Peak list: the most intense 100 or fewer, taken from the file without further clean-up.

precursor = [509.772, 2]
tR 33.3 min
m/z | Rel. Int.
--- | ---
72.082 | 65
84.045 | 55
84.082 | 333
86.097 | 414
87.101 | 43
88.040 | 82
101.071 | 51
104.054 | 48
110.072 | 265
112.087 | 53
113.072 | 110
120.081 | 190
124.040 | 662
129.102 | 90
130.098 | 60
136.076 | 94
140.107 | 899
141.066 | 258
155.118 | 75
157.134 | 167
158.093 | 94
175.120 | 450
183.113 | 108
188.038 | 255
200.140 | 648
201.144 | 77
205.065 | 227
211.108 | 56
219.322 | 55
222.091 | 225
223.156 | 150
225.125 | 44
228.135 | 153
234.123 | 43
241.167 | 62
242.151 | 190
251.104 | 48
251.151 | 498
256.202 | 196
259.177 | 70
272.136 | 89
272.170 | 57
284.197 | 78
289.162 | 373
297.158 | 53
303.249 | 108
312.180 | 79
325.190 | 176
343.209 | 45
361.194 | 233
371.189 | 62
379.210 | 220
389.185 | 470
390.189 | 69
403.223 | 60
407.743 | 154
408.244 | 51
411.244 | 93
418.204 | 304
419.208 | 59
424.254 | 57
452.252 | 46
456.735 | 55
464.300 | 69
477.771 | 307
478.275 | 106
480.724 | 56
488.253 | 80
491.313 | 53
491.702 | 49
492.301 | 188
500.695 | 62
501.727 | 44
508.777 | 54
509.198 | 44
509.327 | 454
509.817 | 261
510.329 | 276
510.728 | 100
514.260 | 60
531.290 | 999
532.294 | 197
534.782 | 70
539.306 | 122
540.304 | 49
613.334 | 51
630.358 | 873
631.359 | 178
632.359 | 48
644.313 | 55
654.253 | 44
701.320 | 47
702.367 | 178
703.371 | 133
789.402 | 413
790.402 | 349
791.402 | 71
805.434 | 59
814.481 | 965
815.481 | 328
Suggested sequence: GM[+15.9949]K[+56.0262]VIENR
Conf.: 90%
PTMs: oxidation on M2 and propionylation on K3
Chemical formula: C42H75N13O14S
Monoisotopic mass: 1017.5277 Da
Residues the ladder does not order: G1-M2
Peak annotations: y1 at 175.120 | y2 at 289.162 | y3 at 418.204 | y4 at 531.290 | y5 at 630.358 | y6 at 814.481 | y6++ at 407.743 | b2 at 205.065 | b3 at 389.185 | b4 at 488.253 | y1-NH3 at 158.093 | y2-NH3 at 272.136 | y4-NH3 at 514.260 | y5-NH3 at 613.334 | b2-CH4SO at 141.066 | b3-CH4SO at 325.190 | b4-CH4SO at 424.254 | a3 at 361.194 | prec-CH4SO++ at 477.771 | imm V at 72.082 | imm E-H2O at 84.045 | imm L/I at 86.097 | imm M at 104.054 | imm R-NH3 at 112.087 | imm L/I iso1 at 87.101 | b3 iso1 at 390.189 | y6++ iso1 at 408.244 | y3 iso1 at 419.208 | prec-CH4SO++ iso1 at 478.275 | y4 iso1 at 532.294 | y5 iso1 at 631.359 | y5 iso2 at 632.359 | y6 iso1 at 815.481

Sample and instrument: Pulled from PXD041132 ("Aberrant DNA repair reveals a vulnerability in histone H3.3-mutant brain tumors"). The sample was obtained from Homo sapiens. Experimental condition: strain: U2OS; material: cells (histone gel bands from total extract). Protease used: trypsin. Which instrument and fragmentation? Q Exactive HF and HCD.